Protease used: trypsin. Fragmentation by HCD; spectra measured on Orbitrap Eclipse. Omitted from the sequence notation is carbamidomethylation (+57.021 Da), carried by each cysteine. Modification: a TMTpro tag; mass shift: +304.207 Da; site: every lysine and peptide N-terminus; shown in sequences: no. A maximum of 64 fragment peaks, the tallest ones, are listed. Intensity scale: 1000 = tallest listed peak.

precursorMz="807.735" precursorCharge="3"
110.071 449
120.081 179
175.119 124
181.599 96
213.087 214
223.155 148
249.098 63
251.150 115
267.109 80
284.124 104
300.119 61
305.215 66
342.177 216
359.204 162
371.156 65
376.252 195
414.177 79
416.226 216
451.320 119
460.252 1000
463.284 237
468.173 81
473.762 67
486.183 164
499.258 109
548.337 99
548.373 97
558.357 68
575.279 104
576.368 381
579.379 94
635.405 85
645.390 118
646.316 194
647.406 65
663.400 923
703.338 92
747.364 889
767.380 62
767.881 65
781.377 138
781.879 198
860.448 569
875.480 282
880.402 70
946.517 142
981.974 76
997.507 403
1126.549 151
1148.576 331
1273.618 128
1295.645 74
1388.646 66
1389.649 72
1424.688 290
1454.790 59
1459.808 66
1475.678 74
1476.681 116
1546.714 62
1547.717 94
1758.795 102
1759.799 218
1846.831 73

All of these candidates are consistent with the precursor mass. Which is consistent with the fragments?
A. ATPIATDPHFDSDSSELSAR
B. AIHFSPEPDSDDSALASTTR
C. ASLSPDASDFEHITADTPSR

The answer is C. Number of matched b and y ions: 2 for A, 2 for B and 25 for C.

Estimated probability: 0.99
Fragment annotation: {"110.07": "imm H", "120.08": "imm F", "175.12": "y_1", "213.09": "PD internal", "223.16": "HI-28 internal", "249.10": "EH-18 internal", "251.15": "HI internal", "267.11": "EH internal", "284.12": "PDA internal", "300.12": "SPD internal", "305.22": "whole tag", "342.18": "y_3-17", "359.20": "y_3", "371.16": "SPDA internal", "376.25": "b_1", "414.18": "FEH internal", "460.25": "y_4", "463.28": "b_2", "486.18": "PDASD internal", "499.26": "y_9(2+)", "548.37": "a_3", "558.36": "b_3-18", "575.28": "y_5", "576.37": "b_3", "635.41": "a_4", "645.39": "b_4-18", "646.32": "y_6", "663.40": "b_4", "747.36": "y_7", "781.38": "b_12(2+)", "781.88": "b_12(2+) iso1", "860.45": "y_8", "875.48": "b_6", "946.52": "b_7", "997.51": "y_9", "1126.55": "y_10", "1148.58": "b_9", "1273.62": "y_11", "1295.65": "b_10", "1388.65": "y_12", "1389.65": "y_12 iso1", "1424.69": "b_11", "1475.68": "y_13", "1476.68": "y_13 iso1", "1546.71": "y_14", "1547.72": "y_14 iso1", "1758.80": "y_16"}